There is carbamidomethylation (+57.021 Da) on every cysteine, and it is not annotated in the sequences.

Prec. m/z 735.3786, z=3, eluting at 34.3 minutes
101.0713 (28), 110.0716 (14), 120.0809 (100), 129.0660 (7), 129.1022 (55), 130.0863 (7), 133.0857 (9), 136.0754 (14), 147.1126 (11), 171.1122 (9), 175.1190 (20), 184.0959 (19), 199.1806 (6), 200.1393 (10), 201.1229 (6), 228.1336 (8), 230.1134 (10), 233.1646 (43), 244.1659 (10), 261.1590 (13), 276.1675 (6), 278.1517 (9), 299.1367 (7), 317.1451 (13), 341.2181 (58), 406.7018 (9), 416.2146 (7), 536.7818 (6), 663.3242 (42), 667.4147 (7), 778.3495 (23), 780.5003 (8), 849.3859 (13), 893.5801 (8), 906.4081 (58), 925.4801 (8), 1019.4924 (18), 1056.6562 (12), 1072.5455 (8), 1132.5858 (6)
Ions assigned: 175.1190 (y1), 276.1675 (y2), 663.3242 (y6), 778.3495 (y7), 849.3859 (y8), 906.4081 (y9), 1019.4924 (y10), 1132.5858 (y11), 406.7018 (b6^2), 925.4801 (b7), 1072.5455 (b8), 536.7818 (b8^2), 101.0713 (int. GA-28), 129.0660 (int. GA), 171.1122 (int. LG), 233.1646 (int. LF-28), 261.1590 (int. LF), 120.0809 (F immonium)
Candidate: KNPPK(succ)M(ox)LFLLGADGGCITR
Confidence in the match: 90%
Other contenders: K(succ)NPPKM(ox)LFLLGADGGCITR, probability 5%
The fragments leave the site open.
Calculated monoisotopic mass: 2203.1129 Da
Error: +0.5 ppm
Backbone bonds with an ion: 10 of 18
Source protein: NADH-ubiquinone oxidoreductase 75 kDa subunit, mitochondrial (Ndufs1, Q91VD9)
Position in protein: 539-557
Neutral mass: 2203.114 Da
Order not shown by the fragments: K1-M6, G14-I17

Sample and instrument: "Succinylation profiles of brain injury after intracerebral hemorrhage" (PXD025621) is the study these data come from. Derived from Mus musculus. Sample details: strain: C57BL/6; material: brain tissue; treatment: sham (saline injection); time: 3 days after surgery; extract: succinyllysine-enriched peptides. Cleavage enzyme: trypsin. Instrument: Q Exactive HF; fragmentation: HCD.